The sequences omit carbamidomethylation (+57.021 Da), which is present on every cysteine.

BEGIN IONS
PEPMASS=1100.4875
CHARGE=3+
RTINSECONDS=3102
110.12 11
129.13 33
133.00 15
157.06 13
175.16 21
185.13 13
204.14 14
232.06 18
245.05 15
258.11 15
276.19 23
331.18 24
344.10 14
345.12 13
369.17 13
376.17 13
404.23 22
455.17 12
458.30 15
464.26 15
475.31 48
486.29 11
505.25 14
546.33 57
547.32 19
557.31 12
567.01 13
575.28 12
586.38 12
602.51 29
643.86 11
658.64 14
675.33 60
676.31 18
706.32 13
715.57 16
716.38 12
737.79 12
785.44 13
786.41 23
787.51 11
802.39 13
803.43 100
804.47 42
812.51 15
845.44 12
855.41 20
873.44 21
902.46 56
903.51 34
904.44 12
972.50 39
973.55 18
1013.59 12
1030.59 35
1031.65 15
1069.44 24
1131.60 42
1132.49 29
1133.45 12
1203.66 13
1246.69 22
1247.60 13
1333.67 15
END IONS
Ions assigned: 175.16 y1 +R | 276.19 y2 +T | 404.23 y3 +Q | 475.31 y4 +A | 546.33 y5 +A | 675.33 y6 +E | 803.43 y7 +Q | 902.46 y8 +V | 1030.59 y9 +Q | 1131.60 y10 +T | 1246.69 y11 +D | 1333.67 y12 +S | 129.13 b2(2+) +KK | 586.38 b5 +EAE | 802.39 b7 +ES | 873.44 b8 +A | 972.50 b9 +V | 567.01 b10(2+) +C | 1203.66 b11 +A | 602.51 b11(2+) | 458.30 y4-NH3 | 786.41 y7-NH3 | 855.41 b8-H2O | 845.44 a8 | 785.44 y7-H2O or b7-NH3 | 547.32 y5 iso1 | 676.31 y6 iso1 | 787.51 y7-NH3 iso1 | 804.47 y7 iso1 | 903.51 y8 iso1 | 973.55 b9 iso1 | 1031.65 y9 iso1 | 1247.60 y11 iso1
Call: KKEAEESAVCAVEDMECSDTQVQEAAQTR, probability 0.99
Modifications: only the fixed ones
Error: +0.6 ppm
Backbone bonds with an ion: 19 of 28
Protein match: Serine/threonine-protein kinase VRK1 (Vrk1, Q80X41)
Protein's organism: Mus musculus
Neutral mass: 3298.441 Da

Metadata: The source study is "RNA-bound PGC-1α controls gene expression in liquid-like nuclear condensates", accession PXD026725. Sample source (organism): Mus musculus. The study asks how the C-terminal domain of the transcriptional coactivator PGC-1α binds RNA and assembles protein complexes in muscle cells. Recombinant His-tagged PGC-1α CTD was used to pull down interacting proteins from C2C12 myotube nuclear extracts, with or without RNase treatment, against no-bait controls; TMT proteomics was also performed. The proteins underwent trypsin digestion. The fragment scans are low resolution (about ±0.5 m/z).